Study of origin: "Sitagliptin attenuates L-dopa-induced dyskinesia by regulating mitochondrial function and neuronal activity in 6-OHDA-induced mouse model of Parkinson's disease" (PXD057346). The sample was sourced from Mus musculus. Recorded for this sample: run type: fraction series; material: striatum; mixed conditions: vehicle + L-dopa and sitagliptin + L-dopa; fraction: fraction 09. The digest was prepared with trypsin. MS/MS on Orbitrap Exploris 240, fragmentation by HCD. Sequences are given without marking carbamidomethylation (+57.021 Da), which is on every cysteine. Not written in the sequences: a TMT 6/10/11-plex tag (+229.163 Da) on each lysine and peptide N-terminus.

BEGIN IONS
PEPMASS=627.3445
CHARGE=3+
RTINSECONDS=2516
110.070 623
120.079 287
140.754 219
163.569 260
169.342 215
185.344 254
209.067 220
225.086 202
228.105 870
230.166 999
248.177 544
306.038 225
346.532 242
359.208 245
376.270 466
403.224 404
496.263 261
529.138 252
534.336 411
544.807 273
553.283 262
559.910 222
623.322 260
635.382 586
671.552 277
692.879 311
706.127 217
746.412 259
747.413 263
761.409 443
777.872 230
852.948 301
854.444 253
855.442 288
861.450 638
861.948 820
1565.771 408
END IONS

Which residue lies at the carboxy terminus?
K = lysine.

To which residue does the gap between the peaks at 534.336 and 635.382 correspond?
Observed difference: 101.046. Matching residue: threonine (T). Residue mass: 101.048.

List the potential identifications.
EHGIRFFETSAK, probability 99%

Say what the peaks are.
110.070 -> Imm-H, 120.079 -> Imm-F, 230.166 -> whole tag, 359.208 -> b1+, 376.270 -> y1+, 403.224 -> b5-NH3++, 496.263 -> b2+, 534.336 -> y3+, 553.283 -> b3+, 623.322 -> b8++, 635.382 -> y4+, 692.879 -> y10++, 746.412 -> y5-H2O+, 761.409 -> y11++